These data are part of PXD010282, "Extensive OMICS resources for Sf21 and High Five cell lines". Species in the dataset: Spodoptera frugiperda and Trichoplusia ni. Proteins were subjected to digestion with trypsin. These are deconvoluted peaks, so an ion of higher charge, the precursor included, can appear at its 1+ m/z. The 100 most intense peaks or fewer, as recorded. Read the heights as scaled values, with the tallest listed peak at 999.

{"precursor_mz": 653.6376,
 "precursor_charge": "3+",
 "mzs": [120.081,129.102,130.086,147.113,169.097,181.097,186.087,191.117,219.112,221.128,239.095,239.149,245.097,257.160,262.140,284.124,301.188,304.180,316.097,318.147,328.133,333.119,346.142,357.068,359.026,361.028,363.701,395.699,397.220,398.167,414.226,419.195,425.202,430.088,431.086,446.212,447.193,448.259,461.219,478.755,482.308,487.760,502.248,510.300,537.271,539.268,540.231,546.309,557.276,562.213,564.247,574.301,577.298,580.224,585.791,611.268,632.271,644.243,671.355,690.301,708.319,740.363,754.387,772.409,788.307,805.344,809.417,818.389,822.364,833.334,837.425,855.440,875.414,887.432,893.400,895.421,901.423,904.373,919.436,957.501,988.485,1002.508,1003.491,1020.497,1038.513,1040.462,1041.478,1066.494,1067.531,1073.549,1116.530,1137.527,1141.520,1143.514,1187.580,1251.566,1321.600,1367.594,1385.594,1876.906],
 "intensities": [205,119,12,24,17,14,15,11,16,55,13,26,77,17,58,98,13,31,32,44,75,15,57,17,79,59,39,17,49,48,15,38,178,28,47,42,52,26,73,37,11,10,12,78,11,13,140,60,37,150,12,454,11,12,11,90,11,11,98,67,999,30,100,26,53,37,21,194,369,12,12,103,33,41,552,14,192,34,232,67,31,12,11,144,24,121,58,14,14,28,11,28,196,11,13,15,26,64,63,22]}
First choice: KQGM[+15.9949]LPM[+15.9949]TFANPADYDK
Certainty: firm
Chemical formula: C85H131N21O28S2 | Theoretical neutral mass: 1957.8914 Da | Share of listed intensity explained: 80% | Cleavages seen: 14 of 16 | Organism: Trichoplusia ni | Precursor neutral mass: 1957.891 Da | Order not fixed by the main ion series: K1-Q2, G3-M4
Marked peaks: 120.081 -> b2-H2O++ | 129.102 -> y1-H2O | 130.086 -> y1-NH3 | 147.113 -> y1 | 169.097 -> internal PA | 186.087 -> internal QG | 191.117 -> internal FA-CO | 219.112 -> internal FA | 239.149 -> b2-H2O | 245.097 -> internal PM[+15.9949] | 257.160 -> b2 | 262.140 -> y2 | 284.124 -> internal PAD | 318.147 -> internal GM[+15.9949]L | 328.133 -> internal PM[+15.9949]T-H2O | 346.142 -> internal PM[+15.9949]T | 397.220 -> b4-CH4SO | 398.167 -> internal NPAD | 425.202 -> y3 | 461.219 -> b4 | 510.300 -> b5-CH4SO | 540.231 -> y4 | 546.309 -> a5 | 557.276 -> b5-NH3 | 562.213 -> internal PADYD | 564.247 -> internal PM[+15.9949]TFA | 574.301 -> b5 | 611.268 -> y5 | 671.355 -> b6 | 690.301 -> y6-H2O | 708.319 -> y6 | 754.387 -> b7-CH4SO | 805.344 -> y7-NH3 | 818.389 -> b7 | 822.364 -> y7 | 855.440 -> b8-CH4SO | 893.400 -> y8 | 901.423 -> b8-H2O | 919.436 -> b8 | 1002.508 -> b9-CH4SO | 1038.513 -> a9 | 1040.462 -> y9 | 1066.494 -> b9 | 1073.549 -> b10-CH4SO | 1137.527 -> b10 | 1141.520 -> y10 | 1187.580 -> b11-CH4SO | 1251.566 -> b11 | 1321.600 -> y12-CH4SO | 1367.594 -> y12-H2O | 1385.594 -> y12